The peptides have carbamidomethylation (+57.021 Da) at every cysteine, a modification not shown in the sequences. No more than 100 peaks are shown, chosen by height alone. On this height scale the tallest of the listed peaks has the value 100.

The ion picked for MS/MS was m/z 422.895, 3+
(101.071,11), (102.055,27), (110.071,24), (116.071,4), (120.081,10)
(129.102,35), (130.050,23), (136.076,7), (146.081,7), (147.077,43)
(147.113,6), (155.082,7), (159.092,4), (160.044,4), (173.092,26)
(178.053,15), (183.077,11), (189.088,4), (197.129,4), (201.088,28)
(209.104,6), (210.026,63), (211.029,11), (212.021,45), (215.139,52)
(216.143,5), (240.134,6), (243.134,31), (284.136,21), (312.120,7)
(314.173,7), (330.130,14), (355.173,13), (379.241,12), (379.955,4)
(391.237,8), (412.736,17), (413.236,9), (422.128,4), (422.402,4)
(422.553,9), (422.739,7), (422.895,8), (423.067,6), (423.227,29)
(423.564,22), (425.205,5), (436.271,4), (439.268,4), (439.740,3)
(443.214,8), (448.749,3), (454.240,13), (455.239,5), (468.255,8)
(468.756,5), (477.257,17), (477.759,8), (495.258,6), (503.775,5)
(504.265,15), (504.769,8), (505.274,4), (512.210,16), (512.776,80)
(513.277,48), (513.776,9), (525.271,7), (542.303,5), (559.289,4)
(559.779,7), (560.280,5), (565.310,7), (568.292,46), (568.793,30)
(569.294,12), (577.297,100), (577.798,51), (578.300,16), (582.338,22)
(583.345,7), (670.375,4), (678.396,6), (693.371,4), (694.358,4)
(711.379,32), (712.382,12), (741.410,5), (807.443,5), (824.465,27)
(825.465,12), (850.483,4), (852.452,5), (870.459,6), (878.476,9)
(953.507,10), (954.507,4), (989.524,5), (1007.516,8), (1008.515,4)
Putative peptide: IEAELEKVAHQ - secure
Mods: none
Elemental formula: C55H91N15O19
Bond coverage: 10 of 10
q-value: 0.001
Species: Homo sapiens
Order not shown by the fragments: none
Assigned peaks:
147.077 → y1
284.136 → y2
355.173 → y3
454.240 → y4
582.338 → y5
711.379 → y6
824.465 → y7
412.736 → y7^2
953.507 → y8
477.257 → y8^2
512.776 → y9^2
577.297 → y10^2
243.134 → b2
314.173 → b3
443.214 → b4
130.050 → y1-NH3
565.310 → y5-NH3
693.371 → y6-H2O
694.358 → y6-NH3
807.443 → y7-NH3
468.255 → y8-H2O^2
1007.516 → y9-NH3
503.775 → y9-H2O^2
504.265 → y9-NH3^2
568.292 → y10-H2O^2
425.205 → b4-H2O
215.139 → a2
422.895 → parent^3
173.092 → EA-CO internal
183.077 → EA-H2O internal
201.088 → EA internal
209.104 → AH internal
312.120 → EAE-H2O internal
330.130 → EAE internal
101.071 → Imm-Q
102.055 → Imm-E
110.071 → Imm-H
216.143 → a2 iso1
413.236 → y7^2 iso1
468.756 → y8-H2O^2 iso1
477.759 → y8^2 iso1
504.769 → y9-NH3^2 iso1
505.274 → y9-NH3^2 iso2
513.277 → y9^2 iso1
513.776 → y9^2 iso2
568.793 → y10-H2O^2 iso1
569.294 → y10-H2O^2 iso2
577.798 → y10^2 iso1
578.300 → y10^2 iso2
583.345 → y5 iso1
712.382 → y6 iso1
825.465 → y7 iso1
954.507 → y8 iso1
1008.515 → y9-NH3 iso1

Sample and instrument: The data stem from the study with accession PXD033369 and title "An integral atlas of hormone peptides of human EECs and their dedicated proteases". This sample is of Homo sapiens origin. No protease was used to prepare these peptides. The instrument in this experiment was Orbitrap Exploris 480.